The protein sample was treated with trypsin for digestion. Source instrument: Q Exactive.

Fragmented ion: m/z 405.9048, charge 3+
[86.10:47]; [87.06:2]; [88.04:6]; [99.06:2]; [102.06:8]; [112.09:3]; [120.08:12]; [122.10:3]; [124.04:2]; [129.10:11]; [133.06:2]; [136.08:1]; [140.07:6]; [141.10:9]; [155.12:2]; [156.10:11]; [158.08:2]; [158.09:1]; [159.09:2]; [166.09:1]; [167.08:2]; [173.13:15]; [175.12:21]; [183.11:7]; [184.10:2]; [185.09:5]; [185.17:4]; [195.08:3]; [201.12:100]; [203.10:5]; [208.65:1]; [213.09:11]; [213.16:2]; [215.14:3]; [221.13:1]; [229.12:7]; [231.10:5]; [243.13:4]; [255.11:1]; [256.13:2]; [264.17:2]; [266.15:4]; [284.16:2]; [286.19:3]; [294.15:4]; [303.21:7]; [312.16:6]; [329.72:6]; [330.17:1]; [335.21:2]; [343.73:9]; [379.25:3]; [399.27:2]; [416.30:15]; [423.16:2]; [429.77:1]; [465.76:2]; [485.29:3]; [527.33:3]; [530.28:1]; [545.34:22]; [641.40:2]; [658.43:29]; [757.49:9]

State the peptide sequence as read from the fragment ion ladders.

Precursor record: m/z 405.9048 | charge 3+ | neutral mass 1214.693 Da.

With water plus a proton (19.018) as the starting point, the y ladder from the C-terminus reads:
y1 175.12: +156.10 = R
y2 303.21: +128.09 = K
y3 416.30: +113.09 = L/I
y4 545.34: +129.04 = E
y5 658.43: +113.09 = L/I
y6 757.49: +99.06 = V
The gap from the last y ion to the whole peptide (MH+) is 458.21, which corresponds to a gap (residues unknown)

Reading, N- to C-terminus: <gap 458.21>VLELKR (unresolved stretches are given as masses). Read L as L or I.

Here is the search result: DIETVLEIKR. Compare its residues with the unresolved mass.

- DIET: calculated 458.201, observed 458.21
The whole peptide comes to 1214.687 Da, against 1214.693 measured.

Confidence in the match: near certain
Annotation: a2 (201.12), Imm-L/I (86.10), y5 (658.43), y4 (545.34), y1 (175.12), y3 (416.30), internal ET-H2O (213.09), y6 (757.49), Imm-E (102.06), y2 (303.21), b2 (229.12), y5++ (329.72), a1 (88.04), internal ET (231.10), internal ET-CO (203.10), internal VL-CO (185.17), internal IE (243.13), internal IE-CO (215.14), y8-H2O++ (485.29), Imm-R-NH3 (112.09), y6++ (379.25), y2-NH3 (286.19), y4-H2O (527.33), y4-H2O++ (264.17), internal VL (213.16), y5-NH3 (641.40), y3-NH3 (399.27), y1-NH3 (158.09), y7++ (429.77), a3 (330.17), y3++ (208.65)